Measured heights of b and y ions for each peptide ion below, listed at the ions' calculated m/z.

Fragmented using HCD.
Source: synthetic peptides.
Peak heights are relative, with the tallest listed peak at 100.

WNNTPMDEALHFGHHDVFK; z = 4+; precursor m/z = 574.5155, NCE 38
147.113 96 y1
197.128 4 y3 2+
294.181 100 y2
301.130 48 b2
323.171 17 y5 2+
393.250 42 y3
415.172 7 b3
493.746 17 y8 2+
508.277 46 y4
516.220 28 b4
562.275 48 y9 2+
593.947 8 y15 3+
618.817 14 y10 2+
645.336 53 y5
654.336 14 y11 2+
718.857 23 y12 2+
776.371 43 y13 2+
782.394 17 y6
839.416 63 y7
841.891 21 y14 2+
890.417 14 y15 2+
986.484 70 y8
1123.543 43 y9
1236.627 6 y10
1307.664 6 y11

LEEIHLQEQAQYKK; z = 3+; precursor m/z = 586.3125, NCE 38
147.113 46 y1
243.134 100 b2
275.208 74 y2
311.663 5 b5 2+
368.205 1 b6 2+
372.177 29 b3
432.235 2 b7 2+
438.271 58 y3
485.261 3 b4
496.756 3 b8 2+
511.767 2 y8 2+
560.785 2 b9 2+
566.330 26 y4
568.309 4 y9 2+
622.320 54 b5
636.838 100 y10 2+
693.380 21 y11 2+
735.404 11 b6
757.902 20 y12 2+
765.425 24 y6
805.912 2 b13 2+
822.423 31 y13 2+
863.462 9 b7
894.468 45 y7
992.505 9 b8
1022.527 62 y8
1120.563 4 b9
1135.611 75 y9
1191.600 2 b10
1272.670 17 y10

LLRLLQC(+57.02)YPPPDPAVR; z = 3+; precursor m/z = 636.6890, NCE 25
175.119 1 y1
227.175 3 b2
327.682 1 y6 2+
369.255 2 b6 2+
376.208 18 y7 2+
424.735 100 y8 2+
442.277 18 y4
449.271 18 b7 2+
506.267 3 y9 2+
530.802 22 b8 2+
579.329 6 b9 2+
609.445 3 b5
627.855 4 b10 2+
654.357 15 y6
737.503 9 b6
751.410 49 y7
848.462 100 y8
897.534 21 b7
897.988 1 y15 2+
1011.526 1 y9
1060.597 54 b8

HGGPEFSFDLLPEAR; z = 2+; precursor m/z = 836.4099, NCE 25
175.119 11 y1
195.088 100 b2
246.156 46 y2
252.109 31 b3
472.251 84 y4
478.204 18 b5
585.336 19 y5
625.273 24 b6
698.420 54 y6
710.859 10 y12 2+
712.305 8 b7
739.370 28 y13 2+
767.880 17 y14 2+
813.446 18 y7
859.373 8 b8
960.515 23 y8
974.400 36 b9
1047.547 52 y9
1087.484 12 b10
1194.615 30 y10
1200.568 57 b11
1323.658 3 y11
1420.711 39 y12
1426.664 25 b13
1477.732 89 y13
1497.701 6 b14
1534.754 42 y14